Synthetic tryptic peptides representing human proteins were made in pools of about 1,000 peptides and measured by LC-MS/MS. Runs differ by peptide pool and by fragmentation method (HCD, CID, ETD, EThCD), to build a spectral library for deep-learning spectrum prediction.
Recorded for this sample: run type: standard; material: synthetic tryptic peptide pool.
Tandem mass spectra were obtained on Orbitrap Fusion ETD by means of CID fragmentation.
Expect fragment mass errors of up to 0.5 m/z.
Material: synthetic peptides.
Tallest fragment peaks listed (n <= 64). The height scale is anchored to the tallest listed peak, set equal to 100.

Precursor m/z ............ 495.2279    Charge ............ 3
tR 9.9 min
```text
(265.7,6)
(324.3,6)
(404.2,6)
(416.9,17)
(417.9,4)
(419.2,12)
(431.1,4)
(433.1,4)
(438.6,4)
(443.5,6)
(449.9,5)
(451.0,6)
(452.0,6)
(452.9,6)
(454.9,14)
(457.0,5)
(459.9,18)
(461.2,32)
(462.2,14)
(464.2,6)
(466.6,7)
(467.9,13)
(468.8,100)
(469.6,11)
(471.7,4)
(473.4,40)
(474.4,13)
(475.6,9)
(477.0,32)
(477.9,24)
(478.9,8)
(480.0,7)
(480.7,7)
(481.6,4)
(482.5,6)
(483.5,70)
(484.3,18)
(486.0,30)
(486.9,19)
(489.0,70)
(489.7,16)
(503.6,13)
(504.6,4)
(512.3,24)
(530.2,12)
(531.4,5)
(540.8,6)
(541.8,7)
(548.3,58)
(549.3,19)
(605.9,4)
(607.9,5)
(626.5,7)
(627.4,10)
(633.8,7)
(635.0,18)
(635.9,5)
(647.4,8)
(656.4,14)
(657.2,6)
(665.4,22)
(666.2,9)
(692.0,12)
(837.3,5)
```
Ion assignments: [(461.2, "y4"), (548.3, "y5"), (647.4, "y6"), (324.3, "y6(2+)"), (837.3, "b7"), (419.2, "b7(2+)"), (468.8, "b8(2+)"), (512.3, "b9(2+)"), (530.2, "y5-H2O"), (459.9, "b8-H2O(2+)"), (531.4, "y5-H2O+i"), (549.3, "y5+i")]
Top hit: KM[Oxidation]QM[Oxidation]DGNVSGTQR (confidence 95%)
Mods: oxidation on M2 and oxidation on M4; Cleavages seen: 3 of 12; Order not fixed by the main ion series: K1-N7, G10-R13